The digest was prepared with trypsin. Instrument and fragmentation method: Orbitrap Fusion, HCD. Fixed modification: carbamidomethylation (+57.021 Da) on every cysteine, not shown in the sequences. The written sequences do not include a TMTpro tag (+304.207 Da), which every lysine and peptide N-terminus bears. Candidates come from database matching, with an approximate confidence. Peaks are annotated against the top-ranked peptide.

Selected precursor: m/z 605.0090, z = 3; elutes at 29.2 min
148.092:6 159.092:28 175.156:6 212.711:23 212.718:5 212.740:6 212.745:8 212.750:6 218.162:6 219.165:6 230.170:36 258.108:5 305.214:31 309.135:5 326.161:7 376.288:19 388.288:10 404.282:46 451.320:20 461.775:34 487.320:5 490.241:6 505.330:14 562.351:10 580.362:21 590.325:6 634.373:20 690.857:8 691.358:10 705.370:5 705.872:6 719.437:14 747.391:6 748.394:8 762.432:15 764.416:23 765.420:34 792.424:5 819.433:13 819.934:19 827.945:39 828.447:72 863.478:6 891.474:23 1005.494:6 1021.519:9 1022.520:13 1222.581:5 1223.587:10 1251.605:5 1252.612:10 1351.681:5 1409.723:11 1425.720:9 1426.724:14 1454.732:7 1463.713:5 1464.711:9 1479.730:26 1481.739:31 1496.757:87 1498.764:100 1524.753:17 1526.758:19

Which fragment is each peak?
y1+ +K at 451.320 | y2+ +E at 580.362 | y4++ +WR at 461.775 | y6++ +QE at 590.325 | y8+ +TE at 1409.723 | y8++ at 705.370 | b1+ +V at 404.282 | b2+ +T at 505.330 | b3+ +E at 634.373 | b4+ +Q at 762.432 | b5+ +E at 891.474 | y2-H2O+ at 562.351 | y3-NH3+ at 719.437 | b2-H2O+ at 487.320 | a1+ at 376.288 | a5+ at 863.478 | immonium W at 159.092 | whole tag at 305.214 | y8++ 13C at 705.872

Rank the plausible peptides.
VTEQEWREK
Match confidence: confident, 99%

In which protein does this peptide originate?
Clathrin light chain B (Cltb, P08082), residues 123 to 131.

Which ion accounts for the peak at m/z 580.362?
m/z 580.362: y2+, the last 2 residues (EK), charge 1+.

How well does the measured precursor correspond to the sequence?
The theoretical value, m/z 605.0082, yields a relative error of +1.4 ppm.